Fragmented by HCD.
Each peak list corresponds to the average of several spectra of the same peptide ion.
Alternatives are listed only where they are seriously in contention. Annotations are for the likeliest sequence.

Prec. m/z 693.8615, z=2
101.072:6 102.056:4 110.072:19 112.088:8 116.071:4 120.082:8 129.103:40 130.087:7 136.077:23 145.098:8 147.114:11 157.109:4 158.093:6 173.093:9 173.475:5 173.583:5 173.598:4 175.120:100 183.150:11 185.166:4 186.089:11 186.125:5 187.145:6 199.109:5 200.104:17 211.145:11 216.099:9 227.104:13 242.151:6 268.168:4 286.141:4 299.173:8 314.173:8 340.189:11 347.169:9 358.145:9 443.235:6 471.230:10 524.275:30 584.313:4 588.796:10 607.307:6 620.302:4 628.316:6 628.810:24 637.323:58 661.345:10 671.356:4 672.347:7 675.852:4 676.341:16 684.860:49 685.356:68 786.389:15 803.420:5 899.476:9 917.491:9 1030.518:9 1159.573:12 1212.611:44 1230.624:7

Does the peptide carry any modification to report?
No reportable modification.

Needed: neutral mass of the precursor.
From (m/z − 1.00728) × 2 we get 1385.708 Da.

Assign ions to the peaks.
y1 (175.120), prec-NH3 2+ (685.356), y11 2+ (637.323), prec-H2O 2+ (684.860), b11 (1212.611), y9 2+ (524.275), y11-NH3 2+ (628.810), y7-NH3 (786.389), int(PE) (227.104), b3 (340.189), a2 (183.150), b2 (211.145), b4 (471.230), y10 2+ (588.796), int(PEM) (358.145), y9-NH3 (1030.518), y8-NH3 (899.476), y3 (347.169), immonium R-NH3 (112.088), y6-NH3 (672.347), y1-NH3 (158.093), a4 (443.235), y11-H2O 2+ (628.316), int(PE-CO) (199.109), y7 (803.420), y6-H2O (671.356), b5 (584.313), immonium E (102.056), y1-H2O (157.109)

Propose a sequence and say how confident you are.
LPEMINSVRGDR (confidence 99%)

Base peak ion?
The ion y1 gives the peak at m/z 175.120; it corresponds to the last residue (R), charge 1+.

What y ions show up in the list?
y1, y3, y7, y9, y10 and y11.

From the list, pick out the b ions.
b2, b3, b4, b5 and b11.